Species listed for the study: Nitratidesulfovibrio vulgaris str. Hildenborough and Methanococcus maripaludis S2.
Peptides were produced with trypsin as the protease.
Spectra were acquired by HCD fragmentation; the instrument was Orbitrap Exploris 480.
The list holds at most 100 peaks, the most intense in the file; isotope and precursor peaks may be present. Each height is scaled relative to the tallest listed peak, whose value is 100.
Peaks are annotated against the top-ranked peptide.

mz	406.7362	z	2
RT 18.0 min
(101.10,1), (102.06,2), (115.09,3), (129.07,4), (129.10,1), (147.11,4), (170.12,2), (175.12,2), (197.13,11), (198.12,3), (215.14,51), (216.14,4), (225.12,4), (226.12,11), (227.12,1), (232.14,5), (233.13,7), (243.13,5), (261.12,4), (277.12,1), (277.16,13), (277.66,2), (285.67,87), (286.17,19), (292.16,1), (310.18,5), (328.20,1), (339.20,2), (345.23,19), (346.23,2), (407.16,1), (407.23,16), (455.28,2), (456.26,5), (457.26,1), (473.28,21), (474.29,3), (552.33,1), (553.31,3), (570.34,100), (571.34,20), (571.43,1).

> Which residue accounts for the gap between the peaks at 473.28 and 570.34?
The peaks are 97.06 apart, matching proline (P) with residue mass 97.05.

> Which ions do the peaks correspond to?
175.12 y_1; 232.14 y_2; 345.23 y_3; 473.28 y_4; 570.34 y_5; 285.67 y_5++; 243.13 b_2; 328.20 y_3-NH3; 455.28 y_4-H2O; 456.26 y_4-NH3; 553.31 y_5-NH3; 277.16 y_5-NH3++; 225.12 b_2-H2O; 102.06 a_1; 215.14 a_2; 198.12 int(PQ-CO); 226.12 int(PQ); 339.20 int(IPQ); 216.14 a_2 iso1; 227.12 int(PQ) iso1; 277.66 y_5-NH3++ iso1; 286.17 y_5++ iso1; 346.23 y_3 iso1; 457.26 y_4-NH3 iso1; 474.29 y_4 iso1; 571.34 y_5 iso1

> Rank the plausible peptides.
EIPQLGR [99%]

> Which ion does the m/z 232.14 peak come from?
m/z 232.14 corresponds to y_2, i.e. the last 2 residues (GR), charge 1+.

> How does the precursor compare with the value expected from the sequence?
theoretical_mz=406.7349; error=+3.3 ppm.

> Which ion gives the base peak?
The peak at m/z 570.34 comes from y_5, that is, the last 5 residues (PQLGR), charge 1+.